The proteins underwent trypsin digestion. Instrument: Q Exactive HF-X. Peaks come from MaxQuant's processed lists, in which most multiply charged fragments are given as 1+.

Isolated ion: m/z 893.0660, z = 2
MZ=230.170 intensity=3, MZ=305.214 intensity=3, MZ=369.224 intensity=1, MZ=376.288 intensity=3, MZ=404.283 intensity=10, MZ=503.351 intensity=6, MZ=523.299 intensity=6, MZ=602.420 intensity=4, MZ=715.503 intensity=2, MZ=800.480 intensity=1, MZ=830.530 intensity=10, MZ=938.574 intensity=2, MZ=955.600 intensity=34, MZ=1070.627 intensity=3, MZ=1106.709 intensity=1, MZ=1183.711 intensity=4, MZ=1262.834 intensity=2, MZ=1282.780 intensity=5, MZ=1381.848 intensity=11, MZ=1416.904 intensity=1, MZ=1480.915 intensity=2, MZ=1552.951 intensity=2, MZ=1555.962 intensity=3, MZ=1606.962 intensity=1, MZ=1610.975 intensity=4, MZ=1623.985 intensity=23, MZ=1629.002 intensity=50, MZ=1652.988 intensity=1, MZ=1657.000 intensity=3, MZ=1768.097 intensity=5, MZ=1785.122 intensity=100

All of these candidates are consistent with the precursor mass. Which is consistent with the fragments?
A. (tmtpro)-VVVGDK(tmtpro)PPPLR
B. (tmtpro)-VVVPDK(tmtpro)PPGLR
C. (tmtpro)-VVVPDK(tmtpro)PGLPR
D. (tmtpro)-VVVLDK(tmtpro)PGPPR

D = (tmtpro)-VVVLDK(tmtpro)PGPPR. b and y ions with a match: 6 for A, 6 for B, 6 for C and 14 for D.

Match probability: 0.99
Assigned peaks:
tag ion 305.214
y3 369.224
a1 376.288
b1 404.283
b2 503.351
y5 523.299
b3 602.420
b4 715.503
b5 830.530
y6-NH3 938.574
y6 955.600
y7 1070.627
y8 1183.711
b6 1262.834
y9 1282.780
y10 1381.848
b8 1416.904
precursor 1785.122